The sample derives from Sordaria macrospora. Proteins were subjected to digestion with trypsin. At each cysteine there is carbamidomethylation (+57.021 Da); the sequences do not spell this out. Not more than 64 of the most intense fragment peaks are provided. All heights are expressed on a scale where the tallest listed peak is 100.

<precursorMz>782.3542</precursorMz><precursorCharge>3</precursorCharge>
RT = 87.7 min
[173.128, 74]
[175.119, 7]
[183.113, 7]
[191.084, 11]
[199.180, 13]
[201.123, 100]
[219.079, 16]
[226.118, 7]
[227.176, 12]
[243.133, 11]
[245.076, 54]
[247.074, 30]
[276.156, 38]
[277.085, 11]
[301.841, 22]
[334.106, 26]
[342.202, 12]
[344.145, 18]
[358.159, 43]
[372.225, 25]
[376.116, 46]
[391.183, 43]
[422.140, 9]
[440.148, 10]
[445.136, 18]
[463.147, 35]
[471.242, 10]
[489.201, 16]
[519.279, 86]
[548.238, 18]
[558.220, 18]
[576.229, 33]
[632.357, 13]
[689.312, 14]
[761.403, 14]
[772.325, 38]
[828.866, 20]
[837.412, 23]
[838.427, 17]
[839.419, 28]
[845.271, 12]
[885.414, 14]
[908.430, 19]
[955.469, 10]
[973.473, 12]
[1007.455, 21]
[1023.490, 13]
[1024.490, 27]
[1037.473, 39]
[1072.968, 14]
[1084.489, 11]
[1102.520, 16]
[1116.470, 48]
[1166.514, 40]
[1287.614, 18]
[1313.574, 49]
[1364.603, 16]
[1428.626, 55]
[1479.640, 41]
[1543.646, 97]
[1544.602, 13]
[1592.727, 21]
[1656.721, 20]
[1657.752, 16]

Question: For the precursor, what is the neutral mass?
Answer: Multiplying (m/z − 1.00728) by 3 gives a neutral mass of 2344.041 Da.

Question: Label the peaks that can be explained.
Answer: 201.123 b(2), 1543.646 y(12), 519.279 y(4), 173.128 a(2), 1428.626 y(11), 245.076 int DE, 1313.574 y(10), 1116.470 y(18)(2+), 376.116 int MDE, 391.183 y(3), 358.159 int DEL, 1479.640 y(12)-64, 1166.514 y(9), 1037.473 y(8), 276.156 y(2), 772.325 y(12)(2+), 463.147 int SMDE, 576.229 b(5), 247.074 int MD, 334.106 int SMD, 372.225 int KDK, 1592.727 y(13)-64, 1007.455 y(16)(2+), 828.866 y(13)(2+), 1656.721 y(13), 908.430 y(7), 558.220 b(5)-18, 344.145 int LDD, 548.238 a(5), 489.201 int MDEL, 219.079 int SM, 1102.520 y(9)-64, 689.312 b(6), 885.414 y(14)(2+), 761.403 y(6), 1072.968 y(17)(2+), 199.180 int LL-28, 632.357 y(5), 227.176 int LL, 342.202 int LLD, 243.133 int EL, 277.085 int EM[+15.9949], 191.084 int SM-28, 471.242 int DELL, 183.113 b(2)-18

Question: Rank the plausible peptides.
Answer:
#1 ISMDELLDDFEEM[+15.9949]EIKDKE (0.99)

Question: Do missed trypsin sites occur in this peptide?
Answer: Missed cleavage count: 2; located after K16 and K18.

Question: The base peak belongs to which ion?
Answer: The signal at m/z 201.123 corresponds to b(2), namely the first 2 residues (IS), charge 1+.

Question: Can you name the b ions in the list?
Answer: b2, b5 and b6.

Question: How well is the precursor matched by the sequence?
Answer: +3.0 ppm, based on a calculated m/z of 782.3519.